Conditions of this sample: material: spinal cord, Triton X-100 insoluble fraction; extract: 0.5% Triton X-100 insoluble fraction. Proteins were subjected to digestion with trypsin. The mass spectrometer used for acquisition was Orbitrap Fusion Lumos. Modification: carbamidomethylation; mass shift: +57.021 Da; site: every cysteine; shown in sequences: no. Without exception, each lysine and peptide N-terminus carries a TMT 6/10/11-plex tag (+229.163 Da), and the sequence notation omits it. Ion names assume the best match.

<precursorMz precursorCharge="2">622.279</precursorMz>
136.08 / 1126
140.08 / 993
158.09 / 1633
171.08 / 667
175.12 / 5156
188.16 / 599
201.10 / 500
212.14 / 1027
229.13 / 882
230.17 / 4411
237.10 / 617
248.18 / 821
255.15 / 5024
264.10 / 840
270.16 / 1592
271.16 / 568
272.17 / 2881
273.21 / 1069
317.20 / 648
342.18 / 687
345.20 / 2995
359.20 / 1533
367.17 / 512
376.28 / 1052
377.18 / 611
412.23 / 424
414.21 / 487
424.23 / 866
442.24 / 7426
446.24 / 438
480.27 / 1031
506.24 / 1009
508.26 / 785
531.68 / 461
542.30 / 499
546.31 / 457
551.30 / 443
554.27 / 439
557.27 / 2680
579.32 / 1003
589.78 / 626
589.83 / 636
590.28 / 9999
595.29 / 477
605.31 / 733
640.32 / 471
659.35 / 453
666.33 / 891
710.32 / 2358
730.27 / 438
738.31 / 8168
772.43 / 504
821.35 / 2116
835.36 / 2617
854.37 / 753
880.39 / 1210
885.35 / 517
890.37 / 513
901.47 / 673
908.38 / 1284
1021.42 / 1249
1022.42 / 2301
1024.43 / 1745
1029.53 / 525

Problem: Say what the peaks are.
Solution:
175.12: y1
272.17: y2
359.20: y3
506.24: y4
345.20: b1
508.26: b2
738.31: b4
885.35: b5
158.09: y1-17
255.15: y2-17
342.18: y3-17
442.24: y4-64
557.27: y5-64
835.36: y7-64
821.35: b5-64
908.38: b6-64
317.20: a1
480.27: a2
595.29: a3
710.32: a4
590.28: parent-64^2
136.08: Imm-Y
230.17: whole tag

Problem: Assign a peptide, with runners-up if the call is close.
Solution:
  DYDDM(ox)SPR - confident, 99%

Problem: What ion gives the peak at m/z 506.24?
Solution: The peak at m/z 506.24 belongs to y4, i.e. the last 4 residues (MSPR), charge 1+.